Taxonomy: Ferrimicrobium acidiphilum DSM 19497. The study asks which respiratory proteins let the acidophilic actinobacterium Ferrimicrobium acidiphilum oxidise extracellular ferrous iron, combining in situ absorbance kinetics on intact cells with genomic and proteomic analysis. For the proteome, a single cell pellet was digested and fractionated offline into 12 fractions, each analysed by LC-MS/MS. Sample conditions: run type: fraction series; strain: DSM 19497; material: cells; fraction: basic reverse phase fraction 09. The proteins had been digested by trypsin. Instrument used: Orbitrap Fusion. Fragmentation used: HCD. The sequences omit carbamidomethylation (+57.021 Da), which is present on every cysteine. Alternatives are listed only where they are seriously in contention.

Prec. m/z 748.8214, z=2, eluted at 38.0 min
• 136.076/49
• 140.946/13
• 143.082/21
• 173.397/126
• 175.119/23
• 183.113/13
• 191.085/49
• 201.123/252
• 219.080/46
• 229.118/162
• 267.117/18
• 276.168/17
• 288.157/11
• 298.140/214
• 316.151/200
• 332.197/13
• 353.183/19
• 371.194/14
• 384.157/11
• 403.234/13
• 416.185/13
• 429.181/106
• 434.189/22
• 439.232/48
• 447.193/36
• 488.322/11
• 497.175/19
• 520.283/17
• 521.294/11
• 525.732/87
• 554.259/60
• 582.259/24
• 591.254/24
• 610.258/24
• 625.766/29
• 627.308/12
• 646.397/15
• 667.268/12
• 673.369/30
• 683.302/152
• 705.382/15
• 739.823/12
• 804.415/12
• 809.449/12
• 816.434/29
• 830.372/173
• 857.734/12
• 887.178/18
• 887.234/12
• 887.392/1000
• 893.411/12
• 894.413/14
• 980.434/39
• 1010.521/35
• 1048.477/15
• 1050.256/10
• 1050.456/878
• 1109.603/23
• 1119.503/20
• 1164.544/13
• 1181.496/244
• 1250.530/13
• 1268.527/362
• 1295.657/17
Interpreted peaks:
ion	m/z
y1	175.119
y2	276.168
y3	439.232
y4	554.259
y5	683.302
y6	830.372
y7	887.392
y8	1050.456
y8++	525.732
y9	1181.496
y9++	591.254
y10	1268.527
b2	229.118
b3	316.151
b4	447.193
b5	610.258
y10-H2O	1250.530
y10-H2O++	625.766
b3-H2O	298.140
b4-H2O	429.181
a2	201.123
a3	288.157
a5	582.259
p-H2O++	739.823
int. SM-CO	191.085
int. SM	219.080
imm Y	136.076
Call: DLSMYGFEDYTR
Probability correct: 99%
Elemental formula: C66H93N15O23S
Theoretical neutral mass: 1495.6289 Da
Precursor error: -0.5 ppm
Intensity explained: 85%
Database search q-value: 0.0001
Source protein: Gamma-aminobutyraldehyde dehydrogenase (prr, A0A0D8FY51)
Precursor neutral mass: 1495.628 Da
Order not fixed by the main ion series: D1-L2